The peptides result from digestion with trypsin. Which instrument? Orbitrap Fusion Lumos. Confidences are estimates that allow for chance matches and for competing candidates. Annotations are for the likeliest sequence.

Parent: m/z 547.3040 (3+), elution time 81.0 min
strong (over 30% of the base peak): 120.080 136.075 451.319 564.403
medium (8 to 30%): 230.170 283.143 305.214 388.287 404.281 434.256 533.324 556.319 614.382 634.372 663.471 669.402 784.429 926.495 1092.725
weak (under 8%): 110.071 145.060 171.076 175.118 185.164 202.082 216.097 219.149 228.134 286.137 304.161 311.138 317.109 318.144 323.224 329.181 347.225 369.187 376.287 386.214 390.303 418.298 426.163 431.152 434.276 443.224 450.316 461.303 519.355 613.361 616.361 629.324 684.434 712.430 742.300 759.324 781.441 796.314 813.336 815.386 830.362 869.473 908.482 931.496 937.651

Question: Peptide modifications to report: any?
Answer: Yes, the peptide is modified: a TMTpro tag on K13.

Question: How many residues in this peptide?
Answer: Length: 13 residues.

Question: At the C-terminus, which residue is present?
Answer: It is lysine (K).

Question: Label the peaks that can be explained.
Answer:
451.32	y(1)
564.40	y(2)
663.47	y(3)
145.06	b(2)
216.10	b(3)
329.18	b(4)
443.22	b(5)
759.32	b(8)
830.36	b(9)
742.30	b(8)-NH3
813.34	b(9)-NH3
202.08	internal NS
228.13	internal LN
317.11	internal SND
431.15	internal NSND
120.08	F immonium
305.21	whole tag

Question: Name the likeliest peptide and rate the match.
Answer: SGALNSNDAFVLK[TMTpro] (0.99)

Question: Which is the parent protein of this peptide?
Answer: Gelsolin (Gsn, P13020), residues 583 to 595.

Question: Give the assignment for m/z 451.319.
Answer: mz=451.319; ion=y(1); description=the last residue (K), charge 1+

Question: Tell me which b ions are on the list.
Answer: b2, b3, b4, b5, b8 and b9.

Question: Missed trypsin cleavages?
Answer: No missed cleavages.